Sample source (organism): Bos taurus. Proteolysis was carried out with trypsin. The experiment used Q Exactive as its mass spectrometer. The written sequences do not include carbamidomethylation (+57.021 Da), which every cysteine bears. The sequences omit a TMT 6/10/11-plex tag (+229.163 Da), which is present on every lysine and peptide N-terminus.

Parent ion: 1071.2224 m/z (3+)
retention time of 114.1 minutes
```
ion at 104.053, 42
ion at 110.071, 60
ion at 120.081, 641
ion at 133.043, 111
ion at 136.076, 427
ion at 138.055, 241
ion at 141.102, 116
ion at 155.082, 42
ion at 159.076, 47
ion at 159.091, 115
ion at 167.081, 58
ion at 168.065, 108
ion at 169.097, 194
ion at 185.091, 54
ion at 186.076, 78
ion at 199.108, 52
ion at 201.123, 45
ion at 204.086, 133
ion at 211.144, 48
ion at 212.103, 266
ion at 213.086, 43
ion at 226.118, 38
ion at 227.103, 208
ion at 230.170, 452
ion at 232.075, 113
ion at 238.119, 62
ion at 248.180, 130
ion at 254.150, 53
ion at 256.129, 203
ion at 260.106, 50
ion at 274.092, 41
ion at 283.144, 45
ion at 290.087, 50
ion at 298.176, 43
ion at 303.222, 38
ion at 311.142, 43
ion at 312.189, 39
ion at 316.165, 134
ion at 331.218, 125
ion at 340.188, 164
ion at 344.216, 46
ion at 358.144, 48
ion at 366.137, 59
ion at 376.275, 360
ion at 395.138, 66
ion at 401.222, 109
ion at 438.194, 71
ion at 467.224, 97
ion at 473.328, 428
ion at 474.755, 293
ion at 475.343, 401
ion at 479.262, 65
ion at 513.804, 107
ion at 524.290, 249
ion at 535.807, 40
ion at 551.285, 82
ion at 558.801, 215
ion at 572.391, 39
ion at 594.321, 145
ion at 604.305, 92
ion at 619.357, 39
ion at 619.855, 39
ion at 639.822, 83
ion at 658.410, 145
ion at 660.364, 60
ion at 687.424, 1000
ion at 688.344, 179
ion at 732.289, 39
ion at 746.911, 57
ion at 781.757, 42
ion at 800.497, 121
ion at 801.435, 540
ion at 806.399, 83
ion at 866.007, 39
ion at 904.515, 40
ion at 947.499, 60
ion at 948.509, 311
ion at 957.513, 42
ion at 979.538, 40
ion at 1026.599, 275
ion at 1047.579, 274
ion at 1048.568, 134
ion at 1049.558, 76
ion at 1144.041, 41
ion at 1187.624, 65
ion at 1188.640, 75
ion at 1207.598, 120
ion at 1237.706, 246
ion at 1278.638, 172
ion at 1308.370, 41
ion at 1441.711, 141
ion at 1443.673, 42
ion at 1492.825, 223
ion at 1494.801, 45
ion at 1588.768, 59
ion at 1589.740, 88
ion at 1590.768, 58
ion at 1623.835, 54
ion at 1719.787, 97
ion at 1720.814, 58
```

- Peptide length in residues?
  The peptide has 24 residues.

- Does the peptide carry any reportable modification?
  Nope.

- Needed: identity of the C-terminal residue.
  Lysine (K).

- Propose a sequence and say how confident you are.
  - TPMEIFVCAYFMPASPNPELPDVK (90%)

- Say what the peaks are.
  104.053: immonium M, 120.081: immonium F, 133.043: immonium C(cam), 136.076: immonium Y, 141.102: int PA-CO, 159.076: int AS, 167.081: int SP-H2O, 169.097: int PA, 185.091: int SP, 199.108: int PE-CO, 211.144: int LP, 212.103: int PN, 213.086: int PD, 227.103: int PE, 230.170: intact tag, 232.075: int CA, 238.119: int PAS-H2O, 256.129: int PAS, 260.106: int VC, 303.222: a1, 331.218: b1, 340.188: int PEL, 344.216: y4(2+), 358.144: int PME, 376.275: y1, 395.138: int CAY, 438.194: int PNPE, 467.224: int PASPN, 475.343: y2, 513.804: y7(2+), 619.357: y9(2+), 619.855: y9(2+) iso1, 687.424: y4, 688.344: b4, 746.911: y12(2+), 800.497: y5, 801.435: b5, 948.509: b6, 1026.599: y7, 1047.579: b7, 1207.598: b8, 1237.706: y9, 1278.638: b9, 1441.711: b10, 1492.825: y12, 1588.768: b11, 1623.835: y13, 1719.787: b12

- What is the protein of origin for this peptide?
  Vitamin D-binding protein (GC, Q3MHN5), residues 303 to 326; it is shared, with other genes numbering 1.

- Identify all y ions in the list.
  y1, y2, y4, y5, y7, y9, y12 and y13.